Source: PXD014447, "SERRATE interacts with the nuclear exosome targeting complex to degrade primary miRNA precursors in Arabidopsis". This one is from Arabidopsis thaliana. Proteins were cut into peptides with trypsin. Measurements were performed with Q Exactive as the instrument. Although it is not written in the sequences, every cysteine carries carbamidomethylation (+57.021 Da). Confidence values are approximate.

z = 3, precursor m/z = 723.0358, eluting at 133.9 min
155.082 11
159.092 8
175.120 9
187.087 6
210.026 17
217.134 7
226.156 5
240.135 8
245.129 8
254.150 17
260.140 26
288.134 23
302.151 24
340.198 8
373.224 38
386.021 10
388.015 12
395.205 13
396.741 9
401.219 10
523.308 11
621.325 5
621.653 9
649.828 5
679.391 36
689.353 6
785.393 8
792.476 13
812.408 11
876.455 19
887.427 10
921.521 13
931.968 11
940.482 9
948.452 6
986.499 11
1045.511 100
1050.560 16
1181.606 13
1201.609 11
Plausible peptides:
1. TWQKDLDVMEELGVKGYR (99%)
Calculated mass: 2166.0779 Da | Mass error: +3.5 ppm | Matched intensity: 44% | Precursor neutral mass: 2166.086 Da | Stretches of unproven order: T1-W2, D5-D7, G13-K15, G16-Y17
Peaks accounted for:
159.09: immonium W
175.12: y1
260.14: a2
288.13: b2
340.20: y6 2+
395.21: y3
396.74: y7 2+
679.39: y6
689.35: y12-H2O 2+
792.48: y7
812.41: y14 2+
876.46: y15 2+
887.43: b7
921.52: y8
931.97: y16-NH3 2+
940.48: y16 2+
986.50: b8
1050.56: y9
1181.61: y10